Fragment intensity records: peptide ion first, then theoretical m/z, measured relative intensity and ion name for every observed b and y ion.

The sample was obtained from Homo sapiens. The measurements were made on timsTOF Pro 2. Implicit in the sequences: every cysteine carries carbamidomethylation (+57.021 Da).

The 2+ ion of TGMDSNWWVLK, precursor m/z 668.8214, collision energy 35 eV
260.197=0.419 <y2>, 359.265=0.697 <y3>, 405.144=0.652 <b4>, 545.345=1.000 <y4>
606.219=0.639 <b6>, 731.424=0.568 <y5>, 845.467=0.709 <y6>, 978.377=0.387 <b8>
1047.526=0.419 <y8>, 1178.566=0.632 <y9>

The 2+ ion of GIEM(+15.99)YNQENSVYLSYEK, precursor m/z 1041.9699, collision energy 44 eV
526.251=0.851 <y4>, 639.335=0.207 <y5>, 802.398=0.413 <y6>, 988.499=0.810 <y8>
1231.584=1.000 <y10>

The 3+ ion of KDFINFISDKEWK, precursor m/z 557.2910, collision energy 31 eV
333.192=0.457 <y2>, 396.698=1.000 <y6^2+>, 462.235=0.644 <y3>, 583.796=0.658 <y9^2+>
590.330=0.653 <y4>, 618.325=0.530 <b5>, 705.357=0.909 <y5>, 713.872=0.557 <y11^2+>
765.393=0.763 <b6>, 792.389=0.940 <y6>, 905.473=0.457 <y7>, 1080.536=0.466 <b9>

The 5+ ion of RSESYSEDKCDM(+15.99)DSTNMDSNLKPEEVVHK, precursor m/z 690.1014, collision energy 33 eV
284.172=1.000 <y2>, 383.240=0.472 <y3>, 460.215=0.876 <b4>, 611.351=0.736 <y5>
623.278=0.500 <b5>, 679.270=0.876 <b11^2+>, 697.867=0.747 <y12^2+>, 710.310=0.522 <b6>
763.388=0.624 <y13^2+>, 810.301=0.989 <b13^2+>, 820.409=0.691 <y14^2+>, 837.446=0.489 <y7>
839.353=0.736 <b7>, 853.817=0.978 <b14^2+>, 870.933=0.169 <y15^2+>, 904.341=0.618 <b15^2+>
965.541=0.354 <y8>

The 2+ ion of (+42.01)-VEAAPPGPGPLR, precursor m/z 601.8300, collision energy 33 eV
271.129=0.283 <b2>, 342.166=0.516 <b3>, 413.203=0.236 <b4>, 539.330=0.168 <y5>
596.352=0.274 <y6>, 693.404=0.353 <y7>, 790.457=1.000 <y8>, 861.494=0.098 <y9>
932.531=0.242 <y10>, 1061.574=0.168 <y11>

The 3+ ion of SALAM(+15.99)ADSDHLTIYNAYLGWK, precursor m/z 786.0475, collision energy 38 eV
272.160=1.000 <b3>, 343.198=0.646 <b4>, 490.233=0.310 <b5>, 503.298=0.593 <y4>
564.298=0.646 <y9^2+>, 666.361=0.340 <y5>, 676.297=0.313 <b7>, 737.398=0.164 <y6>
739.893=0.627 <y12^2+>, 851.441=0.078 <y7>, 898.436=0.340 <y15^2+>, 933.955=0.384 <y16^2+>
1007.472=0.455 <y17^2+>, 1014.504=0.299 <y8>, 1015.415=0.310 <b10>, 1042.991=0.526 <y18^2+>
1099.533=0.582 <y19^2+>, 1127.588=0.425 <y9>, 1229.547=0.164 <b12>, 1341.720=0.265 <y11>

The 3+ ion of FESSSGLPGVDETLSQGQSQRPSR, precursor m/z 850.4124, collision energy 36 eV
277.118=0.458 <b2>, 451.182=0.157 <b4>, 538.214=0.230 <b5>, 595.236=0.197 <b6>
708.320=0.179 <b7>, 737.374=0.151 <y13^2+>, 872.932=0.321 <y16^2+>, 921.459=1.000 <y17^2+>
978.001=0.201 <y18^2+>, 1006.511=0.186 <y19^2+>, 1050.027=0.255 <y20^2+>, 1093.543=0.186 <y21^2+>
1137.059=0.120 <y22^2+>, 1201.581=0.166 <y23^2+>

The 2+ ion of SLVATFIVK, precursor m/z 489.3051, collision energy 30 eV
300.192=0.597 <b3>, 359.265=0.546 <y3>, 506.334=0.528 <y4>, 607.381=0.847 <y5>
678.419=0.815 <y6>, 777.487=1.000 <y7>